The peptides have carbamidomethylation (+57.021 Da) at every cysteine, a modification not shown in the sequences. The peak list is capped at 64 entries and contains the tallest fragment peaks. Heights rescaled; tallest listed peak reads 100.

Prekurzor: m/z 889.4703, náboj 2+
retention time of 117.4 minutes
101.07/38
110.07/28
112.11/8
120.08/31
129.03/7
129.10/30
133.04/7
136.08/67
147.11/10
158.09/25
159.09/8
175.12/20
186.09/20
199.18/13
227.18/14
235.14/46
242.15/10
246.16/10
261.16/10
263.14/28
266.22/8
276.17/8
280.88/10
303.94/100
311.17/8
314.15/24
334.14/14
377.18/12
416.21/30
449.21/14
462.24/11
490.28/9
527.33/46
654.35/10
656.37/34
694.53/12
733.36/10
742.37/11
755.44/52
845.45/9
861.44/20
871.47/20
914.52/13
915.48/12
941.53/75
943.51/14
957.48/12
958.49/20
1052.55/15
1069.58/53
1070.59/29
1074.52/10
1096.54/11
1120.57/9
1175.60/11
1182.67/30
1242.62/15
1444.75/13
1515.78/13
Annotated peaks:
| m/z | ion |
|---|---|
| 941.53 | y8+ |
| 136.08 | Y immonium |
| 1069.58 | y9+ |
| 755.44 | y7+ |
| 235.14 | a2+ |
| 527.33 | y5+ |
| 101.07 | Q immonium |
| 656.37 | y6+ |
| 120.08 | F immonium |
| 1182.67 | y10+ |
| 263.14 | b2+ |
| 158.09 | y1-NH3+ |
| 175.12 | y1+ |
| 1052.55 | y9-NH3+ |
| 449.21 | b4+ |
| 334.14 | int ADF |
| 1515.78 | y13+ |
| 1444.75 | y12+ |
| 242.15 | int LQ |
| 246.16 | y2+ |
| 159.09 | W immonium |
Best candidate: YVADFLQWVEPIAAR - 0.99
PTMs: none
Formula: C85H124N20O22
Precursor mass error: +3.5 ppm
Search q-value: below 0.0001
Source protein: Myotonin-protein kinase (Dmpk, P54265)
Order not fixed by the main ion series: Y1-V2, P11-A13

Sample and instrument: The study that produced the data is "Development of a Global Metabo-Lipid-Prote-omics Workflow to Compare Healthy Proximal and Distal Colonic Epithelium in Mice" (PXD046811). The sample under study is from Mus musculus. The sample: genotype: wild type; health: healthy. Protein cleavage by trypsin. MS2 spectra: HCD, acquired on Q Exactive HF-X.